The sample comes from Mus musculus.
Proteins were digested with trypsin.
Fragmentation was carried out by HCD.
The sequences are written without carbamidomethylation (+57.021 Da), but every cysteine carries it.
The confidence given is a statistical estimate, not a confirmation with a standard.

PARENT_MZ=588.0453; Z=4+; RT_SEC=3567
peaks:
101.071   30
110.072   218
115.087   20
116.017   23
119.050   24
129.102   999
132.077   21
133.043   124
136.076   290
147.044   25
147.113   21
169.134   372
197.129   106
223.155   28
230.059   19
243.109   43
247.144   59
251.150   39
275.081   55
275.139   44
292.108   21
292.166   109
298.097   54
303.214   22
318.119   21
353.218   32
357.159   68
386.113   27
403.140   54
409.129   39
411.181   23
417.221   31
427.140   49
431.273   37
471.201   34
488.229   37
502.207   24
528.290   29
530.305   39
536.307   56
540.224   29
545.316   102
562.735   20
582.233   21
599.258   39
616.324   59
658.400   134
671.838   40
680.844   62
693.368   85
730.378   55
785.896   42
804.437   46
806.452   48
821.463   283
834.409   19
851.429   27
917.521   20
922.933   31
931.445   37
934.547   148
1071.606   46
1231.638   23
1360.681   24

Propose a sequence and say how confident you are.
YKPVCNQVECHLYLNQRK (almost certain)

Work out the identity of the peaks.
imm(Q) = 101.071; imm(H) = 110.072; y1-H2O = 129.102; imm(C(cam)) = 133.043; imm(Y) = 136.076; y1 = 147.113; PV-CO internal = 169.134; PV internal = 197.129; HL-CO internal = 223.155; NQ internal = 243.109; HL internal = 251.150; CN internal = 275.081; b2-NH3 = 275.139; b2 = 292.166; CH internal = 298.097; y2 = 303.214; PVC internal = 357.159; CNQ internal = 403.140; ECH-H2O internal = 409.129; CHL internal = 411.181; ECH internal = 427.140; y3 = 431.273; PVCN internal = 471.201; VCNQ internal = 502.207; y4-NH3 = 528.290; y8 2+ = 536.307; ECHL internal = 540.224; y4 = 545.316; PVCNQ internal = 599.258; y9 2+ = 616.324; y5 = 658.400; y10-H2O 2+ = 671.838; y10 2+ = 680.844; y11 2+ = 730.378; y12-NH3 2+ = 785.896; y6-NH3 = 804.437; y6 = 821.463; y13 2+ = 851.429; y7-NH3 = 917.521; y14-NH3 2+ = 922.933; y14 2+ = 931.445; y7 = 934.547; y8 = 1071.606; y9 = 1231.638; y10 = 1360.681

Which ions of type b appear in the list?
b2.